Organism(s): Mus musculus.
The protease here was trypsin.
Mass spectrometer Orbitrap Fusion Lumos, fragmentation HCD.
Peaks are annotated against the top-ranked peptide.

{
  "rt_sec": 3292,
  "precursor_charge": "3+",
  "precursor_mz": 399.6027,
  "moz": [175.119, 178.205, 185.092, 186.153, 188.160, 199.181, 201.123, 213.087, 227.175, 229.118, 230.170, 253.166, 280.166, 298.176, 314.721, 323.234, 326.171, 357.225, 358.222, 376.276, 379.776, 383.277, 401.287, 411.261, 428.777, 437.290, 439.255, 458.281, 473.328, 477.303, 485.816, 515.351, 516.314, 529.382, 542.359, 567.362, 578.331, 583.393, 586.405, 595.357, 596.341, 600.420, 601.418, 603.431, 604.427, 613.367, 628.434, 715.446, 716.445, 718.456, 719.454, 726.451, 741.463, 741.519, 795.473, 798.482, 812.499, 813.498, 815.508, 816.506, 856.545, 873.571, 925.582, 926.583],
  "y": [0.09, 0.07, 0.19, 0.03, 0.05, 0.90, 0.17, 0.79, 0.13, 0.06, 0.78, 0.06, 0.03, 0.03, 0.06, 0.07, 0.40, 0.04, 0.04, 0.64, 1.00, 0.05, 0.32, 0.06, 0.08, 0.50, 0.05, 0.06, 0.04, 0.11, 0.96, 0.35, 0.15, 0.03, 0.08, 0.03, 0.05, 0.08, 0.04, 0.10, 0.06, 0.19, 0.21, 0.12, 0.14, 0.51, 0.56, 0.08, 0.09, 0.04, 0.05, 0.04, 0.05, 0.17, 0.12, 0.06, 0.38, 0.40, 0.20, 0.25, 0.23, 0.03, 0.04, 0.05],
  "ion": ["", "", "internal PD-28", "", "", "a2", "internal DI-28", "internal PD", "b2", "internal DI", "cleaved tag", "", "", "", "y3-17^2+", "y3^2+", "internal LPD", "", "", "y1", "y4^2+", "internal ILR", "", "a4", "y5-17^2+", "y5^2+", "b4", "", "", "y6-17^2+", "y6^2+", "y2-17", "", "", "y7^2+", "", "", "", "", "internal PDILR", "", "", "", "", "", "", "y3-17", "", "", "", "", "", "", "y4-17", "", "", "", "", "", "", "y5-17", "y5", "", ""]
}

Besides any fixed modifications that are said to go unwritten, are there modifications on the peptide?
Yes, the following: a TMT 6/10/11-plex tag on K8.

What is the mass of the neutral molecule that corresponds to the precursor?
1195.786 Da, obtained as 3 × (m/z − 1.00728).

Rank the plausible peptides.
ILPDILRK[TMT6plex] (high, 99%)